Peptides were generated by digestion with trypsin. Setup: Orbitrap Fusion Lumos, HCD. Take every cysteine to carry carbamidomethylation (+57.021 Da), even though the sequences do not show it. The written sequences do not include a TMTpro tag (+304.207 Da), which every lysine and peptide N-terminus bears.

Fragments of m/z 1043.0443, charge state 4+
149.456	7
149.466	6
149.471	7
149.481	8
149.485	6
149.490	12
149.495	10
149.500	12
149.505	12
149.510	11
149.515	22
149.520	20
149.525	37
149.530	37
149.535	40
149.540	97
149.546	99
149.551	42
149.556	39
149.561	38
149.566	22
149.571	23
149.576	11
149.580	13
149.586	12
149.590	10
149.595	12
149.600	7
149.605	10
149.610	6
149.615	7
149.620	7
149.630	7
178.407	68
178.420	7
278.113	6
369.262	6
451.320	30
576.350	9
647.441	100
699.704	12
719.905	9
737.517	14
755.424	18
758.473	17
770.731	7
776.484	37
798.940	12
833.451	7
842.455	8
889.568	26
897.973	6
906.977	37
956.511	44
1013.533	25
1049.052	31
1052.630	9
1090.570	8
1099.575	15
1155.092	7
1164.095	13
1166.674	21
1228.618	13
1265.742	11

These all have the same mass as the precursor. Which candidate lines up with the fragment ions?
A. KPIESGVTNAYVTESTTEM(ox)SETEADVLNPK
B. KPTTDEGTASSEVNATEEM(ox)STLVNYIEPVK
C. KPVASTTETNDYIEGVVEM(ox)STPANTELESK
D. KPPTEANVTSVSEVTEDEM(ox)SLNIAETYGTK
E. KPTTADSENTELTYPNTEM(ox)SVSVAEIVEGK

B

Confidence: almost certain, 99%
Peaks accounted for:
m/z 451.320: y1
m/z 647.441: y3
m/z 776.484: y4
m/z 889.568: y5
m/z 1052.630: y6
m/z 1166.674: y7
m/z 1265.742: y8
m/z 737.517: b1
m/z 369.262: b1²⁺
m/z 576.350: b5²⁺
m/z 719.905: b8²⁺
m/z 755.424: b9²⁺
m/z 798.940: b10²⁺
m/z 842.455: b11²⁺
m/z 906.977: b12²⁺
m/z 956.511: b13²⁺
m/z 1013.533: b14²⁺
m/z 1049.052: b15²⁺
m/z 1099.575: b16²⁺
m/z 1164.095: b17²⁺
m/z 1228.618: b18²⁺
m/z 758.473: y4-H2O
m/z 833.451: b11-H2O²⁺
m/z 897.973: b12-H2O²⁺
m/z 1090.570: b16-H2O²⁺
m/z 1155.092: b17-H2O²⁺